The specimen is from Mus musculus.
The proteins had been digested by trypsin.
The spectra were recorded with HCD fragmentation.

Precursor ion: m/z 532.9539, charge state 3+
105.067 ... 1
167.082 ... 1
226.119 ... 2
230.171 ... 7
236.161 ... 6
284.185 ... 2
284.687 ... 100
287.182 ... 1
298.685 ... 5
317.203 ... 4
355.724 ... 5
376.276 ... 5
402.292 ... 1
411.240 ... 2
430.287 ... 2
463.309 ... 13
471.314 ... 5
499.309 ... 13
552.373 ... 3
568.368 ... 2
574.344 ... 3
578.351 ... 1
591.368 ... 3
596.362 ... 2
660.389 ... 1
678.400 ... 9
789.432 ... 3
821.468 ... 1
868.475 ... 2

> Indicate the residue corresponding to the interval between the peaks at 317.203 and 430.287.
Taking the difference yields 113.084, in agreement with leucine or isoleucine (L/I), residue mass 113.084.

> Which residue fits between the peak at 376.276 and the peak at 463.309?
That is a gap of 87.033, so it matches serine (S) (residue mass 87.032).

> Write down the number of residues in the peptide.
A total of 10 residues.

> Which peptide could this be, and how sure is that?
(tmt)-SLS(ph)PPQSQSK(tmt) (high)

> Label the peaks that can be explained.
376.28 (y(1)), 463.31 (y(2)), 591.37 (y(3)), 678.40 (y(4)), 317.20 (b(1)), 430.29 (b(2)), 574.34 (y(3)-NH3), 287.18 (y(3)-H2O++), 660.39 (y(4)-H2O), 789.43 (y(5)-NH3), 499.31 (b(3)-H3PO4), 596.36 (b(4)-H3PO4), 821.47 (b(6)-H3PO4), 402.29 (a(2)), 230.17 (intact tag)

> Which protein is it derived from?
BAR/IMD domain-containing adapter protein 2 (Baiap2, Q8BKX1), residues 324 to 333.